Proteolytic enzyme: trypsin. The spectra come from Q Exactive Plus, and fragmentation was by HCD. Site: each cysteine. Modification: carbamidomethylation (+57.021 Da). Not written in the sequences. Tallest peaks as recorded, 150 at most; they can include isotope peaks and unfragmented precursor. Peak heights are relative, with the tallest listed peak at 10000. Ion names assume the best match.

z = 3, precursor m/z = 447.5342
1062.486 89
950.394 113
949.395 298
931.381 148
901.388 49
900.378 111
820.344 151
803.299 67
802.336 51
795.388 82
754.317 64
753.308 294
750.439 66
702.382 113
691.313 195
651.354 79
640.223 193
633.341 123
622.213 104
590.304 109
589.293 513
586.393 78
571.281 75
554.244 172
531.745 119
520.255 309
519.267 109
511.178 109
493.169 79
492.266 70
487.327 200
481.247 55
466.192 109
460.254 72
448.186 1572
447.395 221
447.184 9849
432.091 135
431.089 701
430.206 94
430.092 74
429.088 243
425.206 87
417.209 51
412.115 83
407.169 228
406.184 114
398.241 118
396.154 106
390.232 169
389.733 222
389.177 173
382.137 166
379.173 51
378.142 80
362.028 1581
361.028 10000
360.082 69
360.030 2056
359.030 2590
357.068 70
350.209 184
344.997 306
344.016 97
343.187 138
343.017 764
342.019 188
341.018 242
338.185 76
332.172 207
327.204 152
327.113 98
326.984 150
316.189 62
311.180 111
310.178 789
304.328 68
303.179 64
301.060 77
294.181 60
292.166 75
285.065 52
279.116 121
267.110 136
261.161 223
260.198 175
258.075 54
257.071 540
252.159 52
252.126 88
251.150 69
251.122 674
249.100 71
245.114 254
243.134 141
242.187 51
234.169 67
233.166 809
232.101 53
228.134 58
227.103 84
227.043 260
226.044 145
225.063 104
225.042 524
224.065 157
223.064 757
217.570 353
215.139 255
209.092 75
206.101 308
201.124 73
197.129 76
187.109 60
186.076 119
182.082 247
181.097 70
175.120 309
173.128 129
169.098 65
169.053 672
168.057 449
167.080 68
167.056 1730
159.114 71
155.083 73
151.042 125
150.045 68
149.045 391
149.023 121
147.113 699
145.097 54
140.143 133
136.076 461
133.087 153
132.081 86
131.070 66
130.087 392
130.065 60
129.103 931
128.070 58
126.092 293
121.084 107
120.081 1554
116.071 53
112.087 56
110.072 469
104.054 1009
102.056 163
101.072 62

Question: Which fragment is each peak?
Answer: y1 (147.113) | y2 (310.178) | y3 (425.206) | y4 (554.244) | y5 (691.313) | y6 (820.344) | y7 (949.395) | y8 (1062.486) | y8++ (531.745) | b2 (279.116) | y1-H2O (129.103) | y1-NH3 (130.087) | y2-H2O (292.166) | y6-H2O (802.336) | y7-H2O (931.381) | y7-H2O++ (466.192) | a2 (251.122) | imm(E) (102.056) | imm(M) (104.054) | imm(H) (110.072) | imm(F) (120.081) | imm(Y) (136.076) | imm(F) M+1 (121.084) | a2 M+1 (252.126) | y2 M+1 (311.180) | y7 M+1 (950.394)

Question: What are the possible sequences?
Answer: MFLEEHEDYK
Match probability: 0.99

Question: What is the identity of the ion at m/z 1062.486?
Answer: What appears at m/z 1062.486 is y8, namely the last 8 residues (LEEHEDYK), charge 1+.

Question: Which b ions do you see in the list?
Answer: b2.